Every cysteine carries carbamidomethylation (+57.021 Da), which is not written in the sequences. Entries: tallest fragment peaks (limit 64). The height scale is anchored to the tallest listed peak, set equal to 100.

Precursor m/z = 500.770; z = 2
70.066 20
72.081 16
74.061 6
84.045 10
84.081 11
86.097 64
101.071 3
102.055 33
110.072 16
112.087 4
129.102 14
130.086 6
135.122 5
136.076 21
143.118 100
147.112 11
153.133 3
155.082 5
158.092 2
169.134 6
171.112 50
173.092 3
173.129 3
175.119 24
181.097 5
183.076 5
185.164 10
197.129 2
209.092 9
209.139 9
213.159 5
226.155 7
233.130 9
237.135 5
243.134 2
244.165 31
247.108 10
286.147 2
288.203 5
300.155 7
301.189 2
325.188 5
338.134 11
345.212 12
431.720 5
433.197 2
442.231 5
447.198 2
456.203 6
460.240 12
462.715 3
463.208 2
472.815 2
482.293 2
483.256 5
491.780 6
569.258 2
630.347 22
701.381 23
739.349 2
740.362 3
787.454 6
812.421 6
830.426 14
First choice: GLEAGLDTPK (confidence 0.99)
Formula: C43H73N11O16; Theoretical neutral mass: 999.5237 Da; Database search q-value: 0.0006; From protein: Protein phosphatase 1 regulatory subunit 29 (Elfn2, Q68FM6); Location: 486-495; Taxon: Mus musculus; Stretches of unproven order: G1-L2, G5-L6
Labelled peaks:
70.066 20 imm. P
72.081 16 ?
74.061 6 imm. T
84.045 10 imm. E-H2O
84.081 11 imm. K-NH3
86.097 64 imm. L/I
101.071 3 ?
102.055 33 imm. E
110.072 16 ?
112.087 4 ?
129.102 14 y1-H2O
130.086 6 y1-NH3
135.122 5 ?
136.076 21 ?
143.118 100 a2
147.112 11 y1
153.133 3 ?
155.082 5 ?
158.092 2 ?
169.134 6 ?
171.112 50 b2
173.092 3 ?
173.129 3 ?
175.119 24 ?
181.097 5 ?
183.076 5 ?
185.164 10 ?
197.129 2 ?
209.092 9 ?
209.139 9 ?
213.159 5 ?
226.155 7 y2-H2O
233.130 9 ?
237.135 5 ?
243.134 2 int. LE
244.165 31 y2
247.108 10 ?
286.147 2 ?
288.203 5 ?
300.155 7 b3
301.189 2 ?
325.188 5 ?
338.134 11 ?
345.212 12 y3
431.720 5 ?
433.197 2 ?
442.231 5 y4-H2O
447.198 2 ?
456.203 6 ?
460.240 12 y4
462.715 3 ?
463.208 2 ?
472.815 2 ?
482.293 2 ?
483.256 5 ?
491.780 6 ?
569.258 2 ?
630.347 22 y6
701.381 23 y7
739.349 2 ?
740.362 3 ?
787.454 6 ?
812.421 6 y8-H2O
830.426 14 y8

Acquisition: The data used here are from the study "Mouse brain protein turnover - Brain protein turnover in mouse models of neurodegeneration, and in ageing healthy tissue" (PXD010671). This one is from Mus musculus. Sample details: medium: heavy lysine (13C6-lysine) diet. The sample was digested using trypsin. Instrument: Q Exactive, HCD.